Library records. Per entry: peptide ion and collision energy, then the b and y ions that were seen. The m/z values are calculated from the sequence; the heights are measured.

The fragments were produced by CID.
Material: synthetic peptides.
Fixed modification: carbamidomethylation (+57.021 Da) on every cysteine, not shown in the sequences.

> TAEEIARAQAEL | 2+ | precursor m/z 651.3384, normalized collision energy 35
<peaks>
m/z = 261.14; int = 4; label = y2+
m/z = 302.13; int = 2; label = b3+
m/z = 332.18; int = 9; label = y3+
m/z = 344.19; int = 1; label = y6++
m/z = 386.20; int = 1; label = b7++
m/z = 431.18; int = 4; label = b4+
m/z = 436.25; int = 1; label = y8++
m/z = 460.24; int = 4; label = y4+
m/z = 485.75; int = 6; label = b9++
m/z = 521.27; int = 14; label = b10++
m/z = 531.28; int = 9; label = y5+
m/z = 544.26; int = 9; label = b5+
m/z = 565.30; int = 25; label = y10++
m/z = 585.79; int = 100; label = b11++
m/z = 600.81; int = 2; label = y11++
m/z = 615.30; int = 9; label = b6+
m/z = 687.38; int = 10; label = y6+
m/z = 758.42; int = 15; label = y7+
m/z = 771.40; int = 17; label = b7+
m/z = 842.44; int = 12; label = b8+
m/z = 871.50; int = 6; label = y8+
m/z = 970.50; int = 39; label = b9+
m/z = 1000.54; int = 3; label = y9+
m/z = 1041.53; int = 25; label = b10+
m/z = 1129.58; int = 3; label = y10+
m/z = 1170.57; int = 3; label = b11+
</peaks>

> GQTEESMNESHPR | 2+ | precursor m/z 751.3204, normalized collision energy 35
<peaks>
m/z = 272.17; int = 59; label = y2+
m/z = 287.14; int = 3; label = b3+
m/z = 370.18; int = 2; label = y6++
m/z = 409.23; int = 23; label = y3+
m/z = 416.18; int = 3; label = b4+
m/z = 435.70; int = 1; label = y7++
m/z = 479.21; int = 5; label = y8++
m/z = 496.26; int = 44; label = y4+
m/z = 543.74; int = 6; label = y9++
m/z = 545.22; int = 8; label = b5+
m/z = 608.26; int = 18; label = y10++
m/z = 615.74; int = 4; label = b11++
m/z = 625.31; int = 27; label = y5+
m/z = 632.25; int = 6; label = b6+
m/z = 658.78; int = 52; label = y11++
m/z = 664.26; int = 1; label = b12++
m/z = 722.81; int = 4; label = y12++
m/z = 739.35; int = 42; label = y6+
m/z = 763.29; int = 2; label = b7+
m/z = 870.39; int = 35; label = y7+
m/z = 877.34; int = 1; label = b8+
m/z = 957.42; int = 85; label = y8+
m/z = 1006.38; int = 9; label = b9+
m/z = 1086.46; int = 55; label = y9+
m/z = 1093.41; int = 9; label = b10+
m/z = 1215.51; int = 16; label = y10+
m/z = 1230.47; int = 100; label = b11+
m/z = 1316.55; int = 20; label = y11+
m/z = 1327.52; int = 4; label = b12+
</peaks>

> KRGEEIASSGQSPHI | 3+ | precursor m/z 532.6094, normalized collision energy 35
<peaks>
m/z = 227.13; int = 2; label = y4++
m/z = 236.14; int = 2; label = b4++
m/z = 269.16; int = 22; label = y2+
m/z = 285.20; int = 3; label = b2+
m/z = 300.66; int = 8; label = b5++
m/z = 342.22; int = 2; label = b3+
m/z = 357.20; int = 50; label = b6++
m/z = 363.18; int = 9; label = y7++
m/z = 366.21; int = 20; label = y3+
m/z = 392.72; int = 98; label = b7++
m/z = 406.70; int = 24; label = y8++
m/z = 436.24; int = 41; label = b8++
m/z = 442.22; int = 11; label = y9++
m/z = 453.25; int = 30; label = y4+
m/z = 471.27; int = 37; label = b4+
m/z = 479.75; int = 79; label = b9++
m/z = 508.26; int = 20; label = b10++
m/z = 563.28; int = 14; label = y11++
m/z = 572.29; int = 34; label = b11++
m/z = 581.30; int = 19; label = y5+
m/z = 600.31; int = 24; label = b5+
m/z = 615.81; int = 10; label = b12++
m/z = 627.80; int = 3; label = y12++
m/z = 638.33; int = 100; label = y6+
m/z = 656.31; int = 5; label = y13++
m/z = 664.33; int = 6; label = b13++
m/z = 713.39; int = 40; label = b6+
m/z = 725.36; int = 83; label = y7+
m/z = 732.86; int = 21; label = b14++
m/z = 734.36; int = 10; label = y14++
m/z = 784.43; int = 40; label = b7+
m/z = 812.39; int = 95; label = y8+
m/z = 871.46; int = 5; label = b8+
m/z = 883.43; int = 28; label = y9+
m/z = 958.50; int = 1; label = b9+
m/z = 996.51; int = 1; label = y10+
m/z = 1015.52; int = 2; label = b10+
m/z = 1125.55; int = 1; label = y11+
m/z = 1143.58; int = 1; label = b11+
m/z = 1230.61; int = 1; label = b12+
m/z = 1311.62; int = 1; label = y13+
</peaks>

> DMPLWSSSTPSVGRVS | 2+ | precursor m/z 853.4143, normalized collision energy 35
<peaks>
m/z = 247.07; int = 1; label = b2+
m/z = 344.13; int = 1; label = b3+
m/z = 361.22; int = 1; label = y3+
m/z = 401.72; int = 1; label = y8++
m/z = 418.24; int = 14; label = y4+
m/z = 445.24; int = 1; label = y9++
m/z = 457.21; int = 5; label = b4+
m/z = 517.31; int = 2; label = y5+
m/z = 532.27; int = 1; label = y11++
m/z = 604.34; int = 3; label = y6+
m/z = 625.31; int = 3; label = y12++
m/z = 643.29; int = 13; label = b5+
m/z = 681.85; int = 1; label = y13++
m/z = 701.39; int = 51; label = y7+
m/z = 730.32; int = 100; label = b6+
m/z = 730.38; int = 100; label = y14++
m/z = 751.36; int = 10; label = b14++
m/z = 795.90; int = 20; label = y15++
m/z = 800.89; int = 30; label = b15++
m/z = 802.44; int = 14; label = y8+
m/z = 817.35; int = 8; label = b7+
m/z = 889.47; int = 7; label = y9+
m/z = 904.39; int = 4; label = b8+
m/z = 976.51; int = 12; label = y10+
m/z = 1005.43; int = 16; label = b9+
m/z = 1063.54; int = 29; label = y11+
m/z = 1102.49; int = 1; label = b10+
m/z = 1189.52; int = 1; label = b11+
m/z = 1249.62; int = 11; label = y12+
m/z = 1288.59; int = 7; label = b12+
m/z = 1345.61; int = 1; label = b13+
m/z = 1362.70; int = 1; label = y13+
m/z = 1459.75; int = 2; label = y14+
m/z = 1501.71; int = 1; label = b14+
m/z = 1590.79; int = 1; label = y15+
</peaks>

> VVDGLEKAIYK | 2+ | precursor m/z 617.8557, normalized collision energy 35
<peaks>
m/z = 199.14; int = 10; label = b2+
m/z = 310.18; int = 26; label = y2+
m/z = 314.17; int = 15; label = b3+
m/z = 371.19; int = 9; label = b4+
m/z = 371.21; int = 9; label = b7++
m/z = 376.22; int = 1; label = y6++
m/z = 406.73; int = 2; label = b8++
m/z = 423.26; int = 8; label = y3+
m/z = 432.76; int = 2; label = y7++
m/z = 461.27; int = 59; label = y8++
m/z = 463.27; int = 1; label = b9++
m/z = 484.28; int = 5; label = b5+
m/z = 494.30; int = 16; label = y4+
m/z = 518.79; int = 100; label = y9++
m/z = 544.80; int = 7; label = b10++
m/z = 568.32; int = 42; label = y10++
m/z = 622.39; int = 5; label = y5+
m/z = 741.41; int = 6; label = b7+
m/z = 751.43; int = 35; label = y6+
m/z = 812.45; int = 11; label = b8+
m/z = 864.52; int = 9; label = y7+
m/z = 921.54; int = 31; label = y8+
m/z = 925.54; int = 34; label = b9+
m/z = 1036.57; int = 72; label = y9+
m/z = 1088.60; int = 26; label = b10+
m/z = 1135.64; int = 1; label = y10+
</peaks>

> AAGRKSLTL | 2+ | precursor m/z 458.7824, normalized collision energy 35
<peaks>
m/z = 132.10; int = 2; label = y1+
m/z = 143.08; int = 9; label = b2+
m/z = 200.10; int = 1; label = b3+
m/z = 233.15; int = 49; label = y2+
m/z = 281.18; int = 1; label = y5++
m/z = 286.17; int = 4; label = b6++
m/z = 342.71; int = 25; label = b7++
m/z = 346.23; int = 6; label = y3+
m/z = 356.20; int = 11; label = b4+
m/z = 359.23; int = 2; label = y6++
m/z = 387.75; int = 31; label = y7++
m/z = 393.24; int = 100; label = b8++
m/z = 423.26; int = 36; label = y8++
m/z = 433.27; int = 2; label = y4+
m/z = 484.30; int = 25; label = b5+
m/z = 561.36; int = 7; label = y5+
m/z = 571.33; int = 14; label = b6+
m/z = 684.42; int = 91; label = b7+
m/z = 717.46; int = 4; label = y6+
m/z = 774.48; int = 21; label = y7+
m/z = 785.46; int = 9; label = b8+
m/z = 845.52; int = 2; label = y8+
</peaks>